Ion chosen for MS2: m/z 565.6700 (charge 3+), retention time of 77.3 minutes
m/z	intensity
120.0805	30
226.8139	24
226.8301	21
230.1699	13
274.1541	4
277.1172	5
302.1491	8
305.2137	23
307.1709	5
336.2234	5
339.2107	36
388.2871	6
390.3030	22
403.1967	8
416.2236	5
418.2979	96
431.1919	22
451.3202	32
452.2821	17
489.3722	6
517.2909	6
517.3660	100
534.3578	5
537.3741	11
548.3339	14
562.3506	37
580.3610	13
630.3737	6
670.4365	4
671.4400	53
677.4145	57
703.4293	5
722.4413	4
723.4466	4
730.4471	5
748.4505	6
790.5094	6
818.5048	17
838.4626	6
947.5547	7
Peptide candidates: {"(tmtpro)-LVPGFEAPT(fo)K(tmtpro)": "probable"}
Mass error: -1.1 ppm
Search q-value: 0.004
Protein: Glutamine synthetase (glnA, Q6MR33)
Protein positions: 322-331
Species: Bdellovibrio bacteriovorus
Neutral mass: 1693.988 Da
Stretches of unproven order: P3-G4
What each peak is: 120.08 = imm F; 277.12 = int(FE); 302.15 = int(PGF); 305.21 = tag ion; 339.21 = y3^2; 390.30 = a1; 418.30 = b1; 431.19 = int(PGFE); 451.32 = y1; 489.37 = a2; 517.37 = b2; 562.35 = y2-H2O; 580.36 = y2; 671.44 = b4; 677.41 = y3; 730.45 = y4-H2O; 748.45 = y4; 790.51 = a5; 818.50 = b5; 947.55 = b6

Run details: Digestion was done with trypsin. Data were collected on Orbitrap Fusion Lumos.